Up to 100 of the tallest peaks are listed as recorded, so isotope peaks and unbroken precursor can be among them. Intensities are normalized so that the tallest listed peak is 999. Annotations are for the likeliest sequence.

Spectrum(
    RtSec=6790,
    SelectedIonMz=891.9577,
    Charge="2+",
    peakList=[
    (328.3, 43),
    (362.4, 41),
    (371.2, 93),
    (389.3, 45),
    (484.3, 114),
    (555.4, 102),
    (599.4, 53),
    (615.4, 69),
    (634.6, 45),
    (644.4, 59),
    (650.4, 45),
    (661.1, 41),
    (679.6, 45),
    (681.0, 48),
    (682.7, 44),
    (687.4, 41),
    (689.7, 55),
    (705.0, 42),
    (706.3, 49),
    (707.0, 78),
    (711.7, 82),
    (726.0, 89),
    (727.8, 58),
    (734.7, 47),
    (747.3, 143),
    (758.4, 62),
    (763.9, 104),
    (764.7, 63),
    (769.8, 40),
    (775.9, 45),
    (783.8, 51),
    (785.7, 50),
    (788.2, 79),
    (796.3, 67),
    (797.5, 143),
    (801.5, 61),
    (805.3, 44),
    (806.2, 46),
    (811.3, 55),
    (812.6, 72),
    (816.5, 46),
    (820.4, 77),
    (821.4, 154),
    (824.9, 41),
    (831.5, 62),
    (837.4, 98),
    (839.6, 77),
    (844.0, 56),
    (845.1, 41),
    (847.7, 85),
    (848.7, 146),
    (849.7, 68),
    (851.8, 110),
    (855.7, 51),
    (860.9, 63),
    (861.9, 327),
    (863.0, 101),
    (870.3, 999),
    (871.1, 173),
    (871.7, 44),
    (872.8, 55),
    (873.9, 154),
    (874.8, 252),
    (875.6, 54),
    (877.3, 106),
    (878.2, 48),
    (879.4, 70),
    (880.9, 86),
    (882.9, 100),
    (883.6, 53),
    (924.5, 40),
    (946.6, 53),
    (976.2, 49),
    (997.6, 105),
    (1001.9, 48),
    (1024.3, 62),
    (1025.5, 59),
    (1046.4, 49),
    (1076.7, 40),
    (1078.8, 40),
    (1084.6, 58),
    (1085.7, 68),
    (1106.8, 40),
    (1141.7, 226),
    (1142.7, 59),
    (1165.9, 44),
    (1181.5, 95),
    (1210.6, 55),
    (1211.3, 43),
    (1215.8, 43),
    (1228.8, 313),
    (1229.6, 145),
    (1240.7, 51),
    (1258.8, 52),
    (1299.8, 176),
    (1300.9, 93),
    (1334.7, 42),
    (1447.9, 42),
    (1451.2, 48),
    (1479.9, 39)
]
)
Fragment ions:
ion	m/z
y6	747.3
y8 +SY	997.6
y9 +S	1084.6
y10 +G	1141.7
y11 +S	1228.8
y12 +A	1299.8
y15²⁺ +LDL	821.4
b3 +[Carbamyl]-VLD	371.2
b4 +L	484.3
b5 +A	555.4
y11-H2O	1210.6
precursor-H2O²⁺	882.9
y10 iso1	1142.7
y11 iso1	1229.6
y12 iso1	1300.9
Interpretation: [Carbamyl]-VLDLASGSSYTEELKK - fairly confident, 85%; else anything else - doubtful, 15%
PTMs: carbamylation on the N-terminus
Chemical formula: C77H127N19O29
Calculated monoisotopic mass: 1781.9047 Da
Mass error: -2.2 ppm
Explained intensity: 22%
Bonds covered: 8 of 15
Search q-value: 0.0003
Protein: 5-deoxy-glucuronate isomerase (iolB, P42413)
Species: Bacillus subtilis

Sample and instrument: Source organism: Bacillus subtilis subsp. subtilis str. 168. Conditions of this sample: strain: 168 trp+; material: cells; extract: Lys-C digest; method: LTQ Orbitrap Elite, CID. The technique used to fragment the peptides was CID. Fragment masses are of low resolution, good to about 0.5 m/z.